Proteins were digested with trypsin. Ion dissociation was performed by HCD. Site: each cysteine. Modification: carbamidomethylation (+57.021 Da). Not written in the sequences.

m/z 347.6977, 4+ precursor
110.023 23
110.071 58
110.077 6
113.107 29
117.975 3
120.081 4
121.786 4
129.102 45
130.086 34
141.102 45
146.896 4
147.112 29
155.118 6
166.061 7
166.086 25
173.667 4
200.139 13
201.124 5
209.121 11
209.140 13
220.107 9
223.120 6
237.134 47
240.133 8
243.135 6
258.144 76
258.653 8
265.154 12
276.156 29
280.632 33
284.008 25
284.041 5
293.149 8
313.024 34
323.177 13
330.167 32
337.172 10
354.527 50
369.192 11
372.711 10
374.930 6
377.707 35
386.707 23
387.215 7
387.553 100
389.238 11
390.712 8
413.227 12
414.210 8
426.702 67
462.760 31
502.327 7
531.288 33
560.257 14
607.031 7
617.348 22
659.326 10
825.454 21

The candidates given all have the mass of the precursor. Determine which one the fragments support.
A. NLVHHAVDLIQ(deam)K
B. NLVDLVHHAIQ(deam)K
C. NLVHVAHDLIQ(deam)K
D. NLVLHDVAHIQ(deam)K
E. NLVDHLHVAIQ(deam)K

The answer is NLVHVAHDLIQ(deam)K, option C. Matched b and y fragment ions: 9 for A, 6 for B, 12 for C, 6 for D and 6 for E.

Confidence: 99%
Identified fragments:
m/z 110.071: immonium H
m/z 129.102: y1-H2O
m/z 130.086: y1-NH3
m/z 147.112: y1
m/z 200.139: a2
m/z 209.140: int. VH-CO
m/z 237.134: int. VH
m/z 243.135: int. IQ(deam)
m/z 258.144: y2-H2O
m/z 276.156: y2
m/z 354.527: y9+++
m/z 369.192: y6-NH3++
m/z 377.707: y6++
m/z 387.553: y10+++
m/z 389.238: y3
m/z 413.227: y7++
m/z 462.760: y8++
m/z 502.327: y4
m/z 531.288: y9++
m/z 617.348: y5
m/z 825.454: y7